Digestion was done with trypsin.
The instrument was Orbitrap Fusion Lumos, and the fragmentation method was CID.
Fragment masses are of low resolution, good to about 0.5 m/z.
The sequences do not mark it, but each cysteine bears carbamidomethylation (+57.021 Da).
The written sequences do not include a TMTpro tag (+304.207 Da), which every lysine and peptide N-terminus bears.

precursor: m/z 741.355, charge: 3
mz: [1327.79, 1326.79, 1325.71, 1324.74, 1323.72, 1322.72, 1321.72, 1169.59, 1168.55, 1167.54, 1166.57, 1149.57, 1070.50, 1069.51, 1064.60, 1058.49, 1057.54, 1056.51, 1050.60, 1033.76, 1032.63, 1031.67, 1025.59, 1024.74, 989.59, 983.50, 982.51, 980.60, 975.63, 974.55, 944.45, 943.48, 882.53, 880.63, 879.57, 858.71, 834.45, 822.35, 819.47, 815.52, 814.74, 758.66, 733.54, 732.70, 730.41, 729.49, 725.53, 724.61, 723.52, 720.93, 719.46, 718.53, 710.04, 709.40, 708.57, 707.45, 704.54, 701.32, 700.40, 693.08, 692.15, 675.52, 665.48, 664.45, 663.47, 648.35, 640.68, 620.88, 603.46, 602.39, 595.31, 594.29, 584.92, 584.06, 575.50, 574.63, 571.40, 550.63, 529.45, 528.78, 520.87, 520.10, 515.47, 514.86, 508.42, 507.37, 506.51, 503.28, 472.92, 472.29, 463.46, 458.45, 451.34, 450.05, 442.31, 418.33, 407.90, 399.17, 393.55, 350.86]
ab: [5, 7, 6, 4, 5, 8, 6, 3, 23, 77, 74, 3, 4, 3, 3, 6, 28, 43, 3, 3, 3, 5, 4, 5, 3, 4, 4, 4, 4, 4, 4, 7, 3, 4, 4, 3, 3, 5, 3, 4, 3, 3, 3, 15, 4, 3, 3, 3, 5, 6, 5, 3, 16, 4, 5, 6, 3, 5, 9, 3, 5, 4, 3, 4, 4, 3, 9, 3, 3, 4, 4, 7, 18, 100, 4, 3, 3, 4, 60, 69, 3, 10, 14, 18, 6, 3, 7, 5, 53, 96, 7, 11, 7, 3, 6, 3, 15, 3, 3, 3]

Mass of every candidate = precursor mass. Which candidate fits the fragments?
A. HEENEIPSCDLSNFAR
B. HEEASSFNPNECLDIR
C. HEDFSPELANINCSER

Candidate A: HEENEIPSCDLSNFAR.

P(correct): 99%
Assigned peaks: 407.90 b4²⁺, 442.31 b1, 472.29 b5²⁺, 528.78 b6²⁺, 571.40 b2, 584.06 y10²⁺, 594.29 y5, 640.68 y11²⁺, 700.40 b3, 707.45 y6, 822.35 y7, 943.48 b5, 944.45 b5 iso1, 982.51 y8, 1056.51 b6, 1057.54 b6 iso1, 1069.51 y9, 1166.57 y10